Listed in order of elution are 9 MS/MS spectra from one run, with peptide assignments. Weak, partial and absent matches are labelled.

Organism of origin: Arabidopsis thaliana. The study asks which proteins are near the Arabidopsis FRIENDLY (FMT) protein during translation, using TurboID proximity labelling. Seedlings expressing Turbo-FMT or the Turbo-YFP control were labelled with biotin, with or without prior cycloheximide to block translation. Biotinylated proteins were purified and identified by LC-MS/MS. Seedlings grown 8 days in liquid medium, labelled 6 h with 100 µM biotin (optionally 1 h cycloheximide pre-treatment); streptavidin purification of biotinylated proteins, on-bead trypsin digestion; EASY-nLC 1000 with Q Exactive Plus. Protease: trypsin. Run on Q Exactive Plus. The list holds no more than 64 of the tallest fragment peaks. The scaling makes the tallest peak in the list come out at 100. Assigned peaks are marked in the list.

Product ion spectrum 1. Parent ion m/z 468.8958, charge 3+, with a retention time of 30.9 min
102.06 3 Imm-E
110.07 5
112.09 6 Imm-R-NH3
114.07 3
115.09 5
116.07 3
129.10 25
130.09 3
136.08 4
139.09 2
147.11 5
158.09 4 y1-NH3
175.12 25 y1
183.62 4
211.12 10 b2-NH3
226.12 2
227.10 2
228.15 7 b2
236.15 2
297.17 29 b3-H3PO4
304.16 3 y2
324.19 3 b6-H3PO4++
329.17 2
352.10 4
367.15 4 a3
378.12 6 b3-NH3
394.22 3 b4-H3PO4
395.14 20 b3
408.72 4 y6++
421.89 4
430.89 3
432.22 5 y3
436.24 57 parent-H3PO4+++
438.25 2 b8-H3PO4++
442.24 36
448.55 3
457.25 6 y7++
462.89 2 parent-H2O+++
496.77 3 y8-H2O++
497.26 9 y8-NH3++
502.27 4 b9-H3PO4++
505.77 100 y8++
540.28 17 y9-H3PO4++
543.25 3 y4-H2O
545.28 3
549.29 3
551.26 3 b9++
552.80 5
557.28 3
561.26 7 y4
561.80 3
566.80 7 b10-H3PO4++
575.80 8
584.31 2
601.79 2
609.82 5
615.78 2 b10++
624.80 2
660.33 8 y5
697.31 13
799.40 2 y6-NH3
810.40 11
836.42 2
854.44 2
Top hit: ARS[+79.9663]PPRVEQER (prob. 99%)
Monoisotopic mass: 1403.6671 Da | Matched intensity: 67% | Cleavages seen: 9 of 10

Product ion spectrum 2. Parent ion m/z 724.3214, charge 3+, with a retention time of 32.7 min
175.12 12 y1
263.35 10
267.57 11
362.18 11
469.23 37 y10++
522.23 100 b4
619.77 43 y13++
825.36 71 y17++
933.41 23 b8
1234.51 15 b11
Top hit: RYSDPAQN[+0.9840]GEDSSGSGGSSRR (prob. 60%)

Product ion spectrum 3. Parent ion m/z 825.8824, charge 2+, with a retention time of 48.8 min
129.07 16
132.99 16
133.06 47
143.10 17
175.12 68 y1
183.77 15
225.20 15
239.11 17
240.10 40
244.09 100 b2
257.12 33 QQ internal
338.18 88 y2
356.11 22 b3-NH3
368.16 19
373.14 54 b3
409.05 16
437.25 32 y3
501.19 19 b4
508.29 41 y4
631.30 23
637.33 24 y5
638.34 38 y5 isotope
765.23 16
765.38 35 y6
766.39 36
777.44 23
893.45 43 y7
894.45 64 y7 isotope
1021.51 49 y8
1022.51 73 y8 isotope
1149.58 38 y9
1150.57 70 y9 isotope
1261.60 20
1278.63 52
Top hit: DQEQQQQQEAVYR as its M+1 isotope (prob. 99%)
Monoisotopic mass: 1648.7441 Da | Matched intensity: 70% | Cleavages seen: 11 of 12 | From protein: PB1 domain-containing protein (At5g64430, A0A654GE46) | Protein positions: 258-270 | Species: Arabidopsis thaliana

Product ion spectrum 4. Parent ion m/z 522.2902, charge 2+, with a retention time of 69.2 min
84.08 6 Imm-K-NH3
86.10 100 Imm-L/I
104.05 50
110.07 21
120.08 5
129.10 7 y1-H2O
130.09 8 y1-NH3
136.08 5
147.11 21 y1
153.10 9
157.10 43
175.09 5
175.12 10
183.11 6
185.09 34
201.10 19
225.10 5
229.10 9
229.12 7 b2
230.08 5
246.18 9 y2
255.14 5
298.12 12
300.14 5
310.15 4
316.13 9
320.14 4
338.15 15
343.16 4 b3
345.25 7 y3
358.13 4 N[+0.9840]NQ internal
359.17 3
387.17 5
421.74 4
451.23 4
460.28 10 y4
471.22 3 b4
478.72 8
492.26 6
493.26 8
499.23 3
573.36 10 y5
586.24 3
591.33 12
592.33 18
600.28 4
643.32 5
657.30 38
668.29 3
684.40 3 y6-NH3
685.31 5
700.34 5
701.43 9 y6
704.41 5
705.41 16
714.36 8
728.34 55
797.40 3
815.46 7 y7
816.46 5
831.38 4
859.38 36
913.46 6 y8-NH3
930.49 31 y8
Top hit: LN[+0.9840]NQLDVVK (prob. 99%)
Monoisotopic mass: 1042.5659 Da | Matched intensity: 32% | Cleavages seen: 8 of 8

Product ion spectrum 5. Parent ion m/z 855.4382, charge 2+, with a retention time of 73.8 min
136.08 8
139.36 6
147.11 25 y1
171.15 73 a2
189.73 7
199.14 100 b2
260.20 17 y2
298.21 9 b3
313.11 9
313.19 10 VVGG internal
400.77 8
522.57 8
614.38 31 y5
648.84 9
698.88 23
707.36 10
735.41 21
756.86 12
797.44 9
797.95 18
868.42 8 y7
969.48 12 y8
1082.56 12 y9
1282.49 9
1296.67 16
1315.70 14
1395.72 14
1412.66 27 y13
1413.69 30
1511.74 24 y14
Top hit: VVVGGSELTSS[+79.9663]PKEIK (prob. 85%); else VVVGGSELTS[+79.9663]SPKEIK (prob. 10%)
Localization is not certain.
Monoisotopic mass: 1708.8648 Da | Matched intensity: 60% | Cleavages seen: 8 of 15

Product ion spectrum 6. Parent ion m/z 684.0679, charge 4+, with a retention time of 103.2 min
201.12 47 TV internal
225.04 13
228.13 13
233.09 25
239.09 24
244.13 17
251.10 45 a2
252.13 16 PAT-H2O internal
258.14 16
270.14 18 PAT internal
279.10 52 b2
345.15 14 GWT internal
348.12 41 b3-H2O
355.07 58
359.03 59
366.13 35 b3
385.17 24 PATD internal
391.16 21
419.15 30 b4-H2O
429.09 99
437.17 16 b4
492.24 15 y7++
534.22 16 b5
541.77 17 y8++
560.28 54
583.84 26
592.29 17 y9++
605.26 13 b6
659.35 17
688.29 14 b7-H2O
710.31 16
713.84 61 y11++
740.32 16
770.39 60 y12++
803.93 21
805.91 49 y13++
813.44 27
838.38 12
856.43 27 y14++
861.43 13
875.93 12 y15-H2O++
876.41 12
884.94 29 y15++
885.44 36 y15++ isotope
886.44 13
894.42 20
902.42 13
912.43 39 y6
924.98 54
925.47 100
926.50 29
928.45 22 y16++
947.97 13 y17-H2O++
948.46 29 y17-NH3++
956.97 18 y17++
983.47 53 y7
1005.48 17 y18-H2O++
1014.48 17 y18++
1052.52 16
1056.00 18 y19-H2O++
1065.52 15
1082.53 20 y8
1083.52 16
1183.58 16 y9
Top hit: YDSAPATDGSGTALGWTVAW[+31.9898]KNNYR (prob. 85%)
Monoisotopic mass: 2732.2467 Da | Matched intensity: 54% | Cleavages seen: 17 of 24 | From protein: Streptavidin (P22629) | Protein positions: 84-108 | Species: Streptomyces avidinii

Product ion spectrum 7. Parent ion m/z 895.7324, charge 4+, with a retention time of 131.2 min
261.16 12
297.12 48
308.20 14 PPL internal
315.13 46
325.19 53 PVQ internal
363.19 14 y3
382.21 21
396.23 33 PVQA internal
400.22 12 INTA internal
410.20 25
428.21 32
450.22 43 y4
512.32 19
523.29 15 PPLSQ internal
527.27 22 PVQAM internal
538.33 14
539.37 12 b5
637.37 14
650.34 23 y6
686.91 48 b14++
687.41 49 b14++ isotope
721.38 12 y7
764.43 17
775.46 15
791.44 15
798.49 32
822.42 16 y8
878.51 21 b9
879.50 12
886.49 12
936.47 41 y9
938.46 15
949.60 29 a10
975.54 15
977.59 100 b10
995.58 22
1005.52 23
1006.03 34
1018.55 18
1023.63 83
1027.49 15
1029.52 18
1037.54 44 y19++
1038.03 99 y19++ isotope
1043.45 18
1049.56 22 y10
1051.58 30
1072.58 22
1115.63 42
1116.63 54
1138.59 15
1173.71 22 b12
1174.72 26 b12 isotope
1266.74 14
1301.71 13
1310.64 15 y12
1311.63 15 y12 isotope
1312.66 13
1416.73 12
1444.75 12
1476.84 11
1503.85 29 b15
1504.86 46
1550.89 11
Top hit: GLLVRPQGGVPVQAMPPLSQLQNM[+15.9949]INTATVSSEK as its M+3 isotope (prob. 85%)
Monoisotopic mass: 3575.8804 Da | Matched intensity: 48% | Cleavages seen: 14 of 33

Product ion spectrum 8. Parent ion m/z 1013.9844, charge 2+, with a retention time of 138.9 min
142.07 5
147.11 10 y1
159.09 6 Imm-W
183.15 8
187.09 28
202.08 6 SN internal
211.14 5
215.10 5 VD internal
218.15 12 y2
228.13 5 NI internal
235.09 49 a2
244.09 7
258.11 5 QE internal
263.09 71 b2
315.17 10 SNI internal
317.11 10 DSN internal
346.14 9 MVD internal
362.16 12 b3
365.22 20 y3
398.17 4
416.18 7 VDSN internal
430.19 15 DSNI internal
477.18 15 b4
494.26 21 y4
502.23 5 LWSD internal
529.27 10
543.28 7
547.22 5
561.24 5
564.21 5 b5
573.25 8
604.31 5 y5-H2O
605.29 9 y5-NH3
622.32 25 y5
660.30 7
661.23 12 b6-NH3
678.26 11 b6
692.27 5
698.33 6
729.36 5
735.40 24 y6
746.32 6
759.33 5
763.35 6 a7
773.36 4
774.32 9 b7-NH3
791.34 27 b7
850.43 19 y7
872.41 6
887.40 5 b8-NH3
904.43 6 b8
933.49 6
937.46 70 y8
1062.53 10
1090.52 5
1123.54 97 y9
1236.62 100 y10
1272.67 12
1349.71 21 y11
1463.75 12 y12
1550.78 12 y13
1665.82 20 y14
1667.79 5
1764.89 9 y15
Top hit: MMVDSNILWSDIQEFAK (prob. 99%)
Monoisotopic mass: 2025.9540 Da | Matched intensity: 82% | Cleavages seen: 15 of 16

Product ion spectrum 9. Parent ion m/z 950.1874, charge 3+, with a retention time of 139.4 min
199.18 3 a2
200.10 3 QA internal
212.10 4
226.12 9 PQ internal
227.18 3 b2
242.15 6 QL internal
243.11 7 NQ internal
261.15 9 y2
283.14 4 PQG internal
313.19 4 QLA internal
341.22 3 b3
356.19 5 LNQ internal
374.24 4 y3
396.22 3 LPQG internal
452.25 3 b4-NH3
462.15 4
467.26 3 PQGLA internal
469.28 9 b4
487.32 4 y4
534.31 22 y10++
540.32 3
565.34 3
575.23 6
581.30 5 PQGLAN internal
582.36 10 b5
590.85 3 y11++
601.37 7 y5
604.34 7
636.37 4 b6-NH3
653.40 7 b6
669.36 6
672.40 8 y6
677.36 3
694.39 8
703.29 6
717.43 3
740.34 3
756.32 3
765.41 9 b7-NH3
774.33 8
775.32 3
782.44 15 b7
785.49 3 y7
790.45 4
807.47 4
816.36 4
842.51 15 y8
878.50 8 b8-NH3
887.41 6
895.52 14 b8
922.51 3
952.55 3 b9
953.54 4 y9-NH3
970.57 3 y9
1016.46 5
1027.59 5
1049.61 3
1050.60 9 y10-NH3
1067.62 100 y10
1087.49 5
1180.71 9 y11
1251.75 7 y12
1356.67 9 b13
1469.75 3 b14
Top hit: LLNQLAEIGN[+0.9840]SSDLQALPQGLANLLNK (prob. 90%)
Monoisotopic mass: 2847.5342 Da | Matched intensity: 77% | Cleavages seen: 21 of 26